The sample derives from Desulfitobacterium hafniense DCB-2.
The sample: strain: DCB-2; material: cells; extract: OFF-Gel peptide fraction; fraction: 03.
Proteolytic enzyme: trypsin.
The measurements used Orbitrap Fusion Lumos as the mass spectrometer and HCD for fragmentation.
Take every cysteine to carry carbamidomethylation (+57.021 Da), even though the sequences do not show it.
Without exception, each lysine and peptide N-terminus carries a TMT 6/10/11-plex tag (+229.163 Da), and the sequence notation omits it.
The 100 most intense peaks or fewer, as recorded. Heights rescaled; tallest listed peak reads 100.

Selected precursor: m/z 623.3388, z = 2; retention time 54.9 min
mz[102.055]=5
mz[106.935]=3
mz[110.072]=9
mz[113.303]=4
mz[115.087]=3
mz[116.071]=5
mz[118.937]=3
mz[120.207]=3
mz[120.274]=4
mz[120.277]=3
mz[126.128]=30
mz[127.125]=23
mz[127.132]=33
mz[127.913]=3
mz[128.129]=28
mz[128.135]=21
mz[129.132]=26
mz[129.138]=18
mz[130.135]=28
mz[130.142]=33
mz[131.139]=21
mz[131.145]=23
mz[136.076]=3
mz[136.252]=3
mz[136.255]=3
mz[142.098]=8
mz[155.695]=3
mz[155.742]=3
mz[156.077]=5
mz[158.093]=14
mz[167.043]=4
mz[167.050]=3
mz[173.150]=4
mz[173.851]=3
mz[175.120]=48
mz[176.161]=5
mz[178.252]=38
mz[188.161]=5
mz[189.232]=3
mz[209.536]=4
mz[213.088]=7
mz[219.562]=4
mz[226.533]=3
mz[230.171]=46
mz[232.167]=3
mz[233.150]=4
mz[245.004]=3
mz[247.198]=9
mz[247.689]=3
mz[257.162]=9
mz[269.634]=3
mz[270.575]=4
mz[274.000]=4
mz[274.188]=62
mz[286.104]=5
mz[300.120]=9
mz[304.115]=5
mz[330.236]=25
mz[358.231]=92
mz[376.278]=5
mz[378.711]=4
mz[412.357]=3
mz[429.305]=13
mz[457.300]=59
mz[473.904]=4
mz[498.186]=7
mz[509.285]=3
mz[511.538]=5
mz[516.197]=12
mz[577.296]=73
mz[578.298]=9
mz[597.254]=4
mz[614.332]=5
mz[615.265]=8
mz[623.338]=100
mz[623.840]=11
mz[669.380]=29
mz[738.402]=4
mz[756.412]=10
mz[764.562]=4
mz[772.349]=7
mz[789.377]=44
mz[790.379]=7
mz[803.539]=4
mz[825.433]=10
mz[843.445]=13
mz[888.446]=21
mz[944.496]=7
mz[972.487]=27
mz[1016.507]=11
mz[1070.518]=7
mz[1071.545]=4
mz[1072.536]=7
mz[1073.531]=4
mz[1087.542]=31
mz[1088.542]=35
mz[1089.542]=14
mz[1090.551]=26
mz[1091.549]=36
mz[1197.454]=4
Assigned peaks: imm. E at 102.06, tag reporter at 126.13, tag reporter at 127.13, tag reporter at 127.13, tag reporter at 128.13, tag reporter at 128.14, tag reporter at 129.13, tag reporter at 129.14, tag reporter at 130.14, tag reporter at 130.14, tag reporter at 131.14, tag reporter at 131.15, y1-NH3 at 158.09, y1 at 175.12, PD internal at 213.09, intact tag at 230.17, y2-NH3 at 257.16, y2 at 274.19, SSE-H2O internal at 286.10, PDS internal at 300.12, SSE internal at 304.12, a1 at 330.24, b1 at 358.23, a2 at 429.31, b2 at 457.30, PDSSE internal at 516.20, y5 at 577.30, y5 M+1 at 578.30, prec-H2O++ at 614.33, PDSSEV internal at 615.27, prec++ at 623.34, prec++ M+1 at 623.84, b4 at 669.38, b5-H2O at 738.40, b5 at 756.41, y7-NH3 at 772.35, y7 at 789.38, y7 M+1 at 790.38, b6-H2O at 825.43, b6 at 843.45, y8 at 888.45, a7 at 944.50, b7 at 972.49
Shortlist:
  QVPDSSEVR [0.99]
Modified residues: only the fixed ones | Molecular formula: C49[13C]4H89N14[15N]O19 | Precursor error: +5.4 ppm | Share of listed intensity explained: 73% | Cleavages seen: 7 of 8 | Taxon: Desulfitobacterium hafniense